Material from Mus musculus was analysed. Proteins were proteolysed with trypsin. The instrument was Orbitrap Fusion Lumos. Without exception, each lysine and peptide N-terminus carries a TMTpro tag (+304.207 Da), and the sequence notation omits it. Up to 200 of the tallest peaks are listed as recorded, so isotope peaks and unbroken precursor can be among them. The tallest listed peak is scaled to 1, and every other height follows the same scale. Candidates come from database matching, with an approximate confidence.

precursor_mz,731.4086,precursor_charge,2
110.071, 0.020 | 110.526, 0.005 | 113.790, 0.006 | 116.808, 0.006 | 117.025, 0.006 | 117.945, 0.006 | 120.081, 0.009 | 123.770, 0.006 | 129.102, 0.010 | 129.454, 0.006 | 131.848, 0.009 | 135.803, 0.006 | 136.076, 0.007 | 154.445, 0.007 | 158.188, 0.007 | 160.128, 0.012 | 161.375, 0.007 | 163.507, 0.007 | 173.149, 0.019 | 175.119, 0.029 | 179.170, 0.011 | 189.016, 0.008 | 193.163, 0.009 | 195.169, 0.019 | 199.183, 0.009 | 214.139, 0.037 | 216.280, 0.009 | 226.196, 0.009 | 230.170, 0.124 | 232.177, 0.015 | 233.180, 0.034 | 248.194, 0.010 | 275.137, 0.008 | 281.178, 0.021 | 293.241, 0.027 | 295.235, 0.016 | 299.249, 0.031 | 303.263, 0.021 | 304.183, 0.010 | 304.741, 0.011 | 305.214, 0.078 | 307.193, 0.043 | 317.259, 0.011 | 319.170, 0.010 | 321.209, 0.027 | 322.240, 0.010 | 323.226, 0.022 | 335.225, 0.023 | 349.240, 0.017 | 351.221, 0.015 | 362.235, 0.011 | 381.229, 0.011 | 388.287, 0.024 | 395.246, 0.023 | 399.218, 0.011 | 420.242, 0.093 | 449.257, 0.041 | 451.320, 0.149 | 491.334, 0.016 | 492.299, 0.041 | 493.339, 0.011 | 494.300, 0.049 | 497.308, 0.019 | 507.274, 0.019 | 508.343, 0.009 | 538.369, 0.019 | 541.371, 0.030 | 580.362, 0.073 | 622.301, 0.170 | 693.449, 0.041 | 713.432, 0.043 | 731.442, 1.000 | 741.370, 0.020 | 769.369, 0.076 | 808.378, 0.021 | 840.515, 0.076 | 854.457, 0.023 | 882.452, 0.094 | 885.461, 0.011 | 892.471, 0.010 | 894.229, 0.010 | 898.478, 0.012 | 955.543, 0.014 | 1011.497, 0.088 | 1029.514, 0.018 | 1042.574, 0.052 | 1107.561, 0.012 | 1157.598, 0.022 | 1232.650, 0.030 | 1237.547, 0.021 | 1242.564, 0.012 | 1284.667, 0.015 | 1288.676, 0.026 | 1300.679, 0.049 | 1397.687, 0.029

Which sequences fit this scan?
DSDFLEK - secure

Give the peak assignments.
120.081: immonium F, 305.214: cleaved tag, 420.242: b1, 451.320: y1, 507.274: b2, 580.362: y2, 622.301: b3, 693.449: y3, 741.370: a4, 769.369: b4, 840.515: y4, 854.457: a5, 882.452: b5, 955.543: y5, 1011.497: b6, 1042.574: y6

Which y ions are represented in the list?
y1, y2, y3, y4, y5 and y6.

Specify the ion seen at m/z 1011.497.
m/z 1011.497 corresponds to b6, i.e. the first 6 residues (DSDFLE), charge 1+.

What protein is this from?
Acyl-coenzyme A diphosphatase NUDT19 (Nudt19, P11930), residues 294 to 300.

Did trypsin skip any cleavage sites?
Zero.